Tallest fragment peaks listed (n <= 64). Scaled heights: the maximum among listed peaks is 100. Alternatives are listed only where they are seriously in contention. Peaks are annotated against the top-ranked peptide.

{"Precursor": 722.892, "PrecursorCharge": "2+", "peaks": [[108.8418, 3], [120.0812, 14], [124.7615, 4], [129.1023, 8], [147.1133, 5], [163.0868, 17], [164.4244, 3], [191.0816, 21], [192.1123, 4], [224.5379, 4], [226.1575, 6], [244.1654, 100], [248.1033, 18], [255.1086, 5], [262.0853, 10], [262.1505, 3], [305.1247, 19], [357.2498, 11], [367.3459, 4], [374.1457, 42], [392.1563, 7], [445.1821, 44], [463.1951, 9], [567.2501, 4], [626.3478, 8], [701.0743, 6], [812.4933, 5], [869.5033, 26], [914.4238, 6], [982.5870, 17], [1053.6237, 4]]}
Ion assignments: 147.11 [y1 +K] | 244.17 [y2 +P] | 357.25 [y3 +I] | 812.49 [y8] | 869.50 [y9 +G] | 982.59 [y10 +L] | 1053.62 [y11 +A] | 191.08 [b1 +[+43.0058]-F] | 248.10 [b2 +G] | 305.12 [b3 +G] | 392.16 [b4 +S] | 463.20 [b5 +A] | 129.10 [y1-H2O] | 374.15 [b4-H2O] | 445.18 [b5-H2O] | 163.09 [a1] | 120.08 [imm. F]
Best hit: [+43.0058]-FGGSALGADGVLIPK, probability 90%
Mods: carbamylation on the N-terminus
Intensity explained: 84%
Cleavages seen: 10 of 14
Species: Nitrososphaera viennensis
Order not shown by the fragments: A8-L12

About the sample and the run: The sample comes from Nitrososphaera viennensis EN76. Biomass filtered, bead-beating lysis, TRIzol protein extraction, methanol/acetone wash, in-solution Lys-C/trypsin digestion, desalting; 0.5 µg peptides on EASY-Spray C18, label-free DDA HCD on Q Exactive Plus. Conditions of this sample: strain: EN76; material: cells; treatment: copper limitation (TETA chelator); time: 13 days; extract: TRIzol protein extract. The proteins had been digested by trypsin. The instrument in this experiment was Q Exactive Plus. The software merged each recognised isotope cluster into one peak at charge 1.